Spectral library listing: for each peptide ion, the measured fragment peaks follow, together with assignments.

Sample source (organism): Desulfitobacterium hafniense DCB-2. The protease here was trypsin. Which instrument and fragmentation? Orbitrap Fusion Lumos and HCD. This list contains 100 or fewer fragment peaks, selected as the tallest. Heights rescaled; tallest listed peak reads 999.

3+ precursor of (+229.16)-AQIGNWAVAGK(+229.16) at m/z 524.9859
  116.07 / 16
  120.08 / 75
  132.08 / 28
  143.12 / 72 (IG-CO internal)
  155.08 / 16
  158.09 / 34
  159.09 / 733 (W immonium)
  171.11 / 39 (IG internal)
  172.07 / 37 (GN internal)
  173.15 / 21
  175.12 / 134
  176.16 / 19
  178.26 / 18
  186.15 / 17
  187.09 / 27
  188.07 / 25
  188.16 / 21
  230.13 / 16 (WA-CO internal)
  230.17 / 332 (cleaved tag)
  256.11 / 18
  258.13 / 25 (WA internal)
  273.14 / 25
  273.22 / 27 (a1)
  284.11 / 32
  301.21 / 67 (b1)
  301.25 / 22
  302.15 / 15
  313.13 / 21
  329.24 / 16
  341.13 / 33
  343.26 / 18
  345.20 / 15
  376.28 / 132 (y1)
  391.73 / 45
  401.28 / 30 (a2)
  418.74 / 30
  427.25 / 15
  427.74 / 82
  429.27 / 297 (b2)
  433.30 / 638 (y2)
  436.26 / 47
  441.25 / 34
  441.27 / 15
  441.74 / 32
  450.26 / 132
  459.24 / 58
  459.28 / 39
  463.26 / 28
  476.27 / 30
  477.27 / 35
  481.27 / 15
  503.34 / 19
  504.34 / 819 (y3)
  506.31 / 18
  514.36 / 62 (a3)
  515.81 / 154
  527.36 / 27
  542.36 / 195 (b3)
  545.37 / 16
  548.28 / 17
  554.36 / 29
  561.79 / 17
  572.37 / 32
  573.37 / 39
  599.38 / 229 (b4)
  603.41 / 423 (y4)
  616.40 / 27
  668.40 / 28
  674.45 / 107 (y5)
  685.43 / 126 (a5)
  702.38 / 15
  707.84 / 40
  708.34 / 83
  708.43 / 17
  709.44 / 36
  712.43 / 23
  713.42 / 999 (b5)
  720.39 / 18
  727.44 / 40
  770.44 / 65
  782.44 / 27
  796.46 / 26
  813.49 / 53
  824.45 / 34
  841.48 / 164
  871.51 / 83 (a6)
  873.49 / 77
  890.44 / 26
  890.50 / 38
  891.44 / 61
  891.50 / 65
  892.44 / 61
  894.45 / 42
  894.51 / 43
  899.50 / 143 (b6)
  925.52 / 21
  942.54 / 19 (a7)
  953.51 / 27 (b7-NH3)
  970.54 / 141 (b7)
  1256.54 / 21
Conf.: very high, 99%

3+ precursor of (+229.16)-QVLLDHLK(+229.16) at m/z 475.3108
  110.07 / 732 (H immonium)
  110.08 / 13
  171.08 / 14
  173.15 / 18
  176.16 / 25
  178.14 / 13
  185.17 / 11 (VL-CO internal)
  186.15 / 12
  188.16 / 18
  190.06 / 13
  199.18 / 11
  200.11 / 25
  201.10 / 14
  203.12 / 15
  204.11 / 15
  206.64 / 13
  207.09 / 27
  213.16 / 15 (VL internal)
  215.16 / 29
  218.06 / 17
  218.15 / 17
  221.16 / 11
  223.16 / 87 (HL-CO internal)
  225.10 / 86 (DH-CO internal)
  229.12 / 26 (LD internal)
  230.17 / 324 (cleaved tag)
  235.09 / 27
  236.07 / 51
  247.20 / 20
  248.18 / 17
  251.15 / 69 (HL internal)
  253.10 / 130 (DH internal)
  269.16 / 11
  285.70 / 15
  299.17 / 11
  313.72 / 209 (y3++)
  320.18 / 17
  330.24 / 95 (a1)
  331.26 / 25
  334.25 / 11
  342.21 / 12 (LLD internal)
  348.17 / 23
  353.71 / 27
  357.23 / 10
  358.23 / 546 (b1)
  359.25 / 21 (y1-NH3)
  362.23 / 20 (y4-H2O++)
  366.18 / 55 (LDH internal)
  371.23 / 40 (y4++)
  375.28 / 18
  376.28 / 999 (y1)
  386.27 / 17
  418.77 / 12 (y5-H2O++)
  427.77 / 13 (y5++)
  429.31 / 115 (a2)
  445.28 / 64
  454.29 / 48
  456.30 / 13
  456.32 / 18
  457.30 / 775 (b2)
  459.28 / 31 (b6-H2O++)
  468.29 / 93 (b6++)
  469.31 / 39 (precursor-H2O+++)
  469.64 / 71
  471.36 / 13 (y2-H2O)
  479.27 / 14 (LLDH internal)
  484.32 / 12 (y6++)
  488.36 / 17
  489.37 / 960 (y2)
  499.35 / 21
  542.39 / 56 (a3)
  570.39 / 582 (b3)
  624.89 / 12
  626.43 / 176 (y3)
  633.90 / 21
  655.48 / 22 (a4)
  683.47 / 157 (b4)
  700.50 / 25
  723.44 / 18 (y4-H2O)
  726.52 / 24
  741.45 / 108 (y4)
  781.48 / 12 (b5-NH3)
  797.50 / 12
  798.50 / 726 (b5)
  836.53 / 12 (y5-H2O)
  854.54 / 36 (y5)
  907.57 / 11 (a6)
  917.55 / 20 (b6-H2O)
  935.56 / 18 (b6)
  967.63 / 11 (y6)
Conf.: very high, 99%

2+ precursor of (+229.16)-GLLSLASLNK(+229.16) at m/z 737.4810
  116.07 / 27
  173.13 / 38 (LS-CO internal)
  173.15 / 49
  175.12 / 126
  176.16 / 60
  178.25 / 149
  178.26 / 198
  183.15 / 72
  186.15 / 52
  188.16 / 76
  199.18 / 34
  201.13 / 60 (LS internal)
  211.15 / 44
  229.17 / 28
  230.17 / 999 (cleaved tag)
  230.18 / 55
  248.65 / 88
  254.15 / 64 (SLA-H2O internal)
  259.20 / 81 (a1)
  262.15 / 31
  272.16 / 33 (SLA internal)
  287.19 / 331 (b1)
  289.21 / 46
  313.25 / 31
  317.21 / 150
  319.68 / 61
  330.27 / 34
  341.18 / 28
  359.20 / 28 (SLAS internal)
  372.28 / 273 (a2)
  376.28 / 318 (y1)
  397.21 / 50
  400.28 / 510 (b2)
  402.29 / 67
  430.29 / 230
  454.27 / 29
  477.79 / 41
  485.37 / 112 (a3)
  490.32 / 257 (y2)
  491.28 / 27
  496.28 / 120
  499.79 / 382
  500.29 / 396
  513.37 / 408 (b3)
  515.38 / 44
  543.38 / 131
  548.33 / 26
  569.30 / 75
  572.41 / 41 (a4)
  582.39 / 97 (b4-H2O)
  600.40 / 459 (b4)
  603.41 / 135 (y3)
  612.40 / 68
  630.41 / 217
  638.36 / 30
  639.36 / 31
  673.45 / 67
  683.44 / 55
  685.49 / 114 (a5)
  690.44 / 317 (y4)
  695.47 / 74 (b5-H2O)
  697.89 / 34
  698.89 / 40
  701.45 / 223
  705.47 / 27
  713.48 / 288 (b5)
  720.58 / 27
  728.97 / 41 (precursor-NH3++)
  755.51 / 31
  761.48 / 290 (y5)
  784.52 / 315 (b6)
  814.53 / 128
  824.42 / 42
  840.45 / 115
  843.56 / 45 (a7)
  844.46 / 122
  853.54 / 101 (b7-H2O)
  871.55 / 248 (b7)
  874.57 / 118 (y6)
  913.62 / 32
  961.60 / 240 (y7)
  966.63 / 79 (b8-H2O)
  981.55 / 94
  984.64 / 82 (b8)
  998.57 / 257
  1074.68 / 157 (y8)
  1098.68 / 107 (b9)
  1099.67 / 75
  1116.69 / 67
  1187.77 / 37 (y9)
  1244.79 / 90
  1298.80 / 48
  1300.82 / 39
  1301.81 / 60
  1315.83 / 247
  1316.82 / 270
  1318.83 / 188
  1394.77 / 49
  1395.78 / 129
  1452.21 / 32
Conf.: very high, 99%